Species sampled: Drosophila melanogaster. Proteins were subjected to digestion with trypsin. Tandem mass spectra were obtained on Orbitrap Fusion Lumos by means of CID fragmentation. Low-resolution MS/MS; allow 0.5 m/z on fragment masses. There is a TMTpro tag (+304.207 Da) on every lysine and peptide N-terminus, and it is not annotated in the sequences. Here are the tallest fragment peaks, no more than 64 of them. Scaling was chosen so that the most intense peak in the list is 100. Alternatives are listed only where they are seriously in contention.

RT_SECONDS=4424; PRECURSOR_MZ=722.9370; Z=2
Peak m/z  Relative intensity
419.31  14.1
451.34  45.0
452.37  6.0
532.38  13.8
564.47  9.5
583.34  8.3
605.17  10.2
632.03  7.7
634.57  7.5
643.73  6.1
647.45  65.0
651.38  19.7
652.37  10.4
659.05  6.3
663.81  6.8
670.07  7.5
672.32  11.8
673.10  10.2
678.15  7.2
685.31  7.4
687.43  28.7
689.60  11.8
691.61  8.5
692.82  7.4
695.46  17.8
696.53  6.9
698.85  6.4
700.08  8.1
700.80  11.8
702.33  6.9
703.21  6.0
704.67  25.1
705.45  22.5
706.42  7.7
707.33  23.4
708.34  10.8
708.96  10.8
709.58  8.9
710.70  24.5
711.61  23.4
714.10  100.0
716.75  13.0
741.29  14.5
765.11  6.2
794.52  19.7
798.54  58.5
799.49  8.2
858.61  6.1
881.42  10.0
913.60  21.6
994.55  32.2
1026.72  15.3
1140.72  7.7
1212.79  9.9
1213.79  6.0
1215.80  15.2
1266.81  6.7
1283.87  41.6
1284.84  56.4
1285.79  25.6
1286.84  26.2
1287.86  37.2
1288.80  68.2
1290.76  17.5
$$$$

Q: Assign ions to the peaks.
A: b1 419.31, y1 451.34, y1 isotope 452.37, b2 532.38, y2 564.47, y3-NH3 634.57, b3 647.45, y3 651.38, y3 isotope 652.37, precursor-H2O^2+ 714.10, b4 794.52, y4 798.54, y4 isotope 799.49, b5 881.42, y5 913.60, b6 994.55, y6 1026.72

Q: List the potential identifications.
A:
1) NIDFSLK: 98%

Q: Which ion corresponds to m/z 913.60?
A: m/z 913.60: y5, the last 5 residues (DFSLK), charge 1+.

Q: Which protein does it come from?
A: Apolipophorins (apolpp, Q9V496), residues 1627 to 1633.

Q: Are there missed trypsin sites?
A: No site was missed.

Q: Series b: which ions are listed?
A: b1, b2, b3, b4, b5 and b6.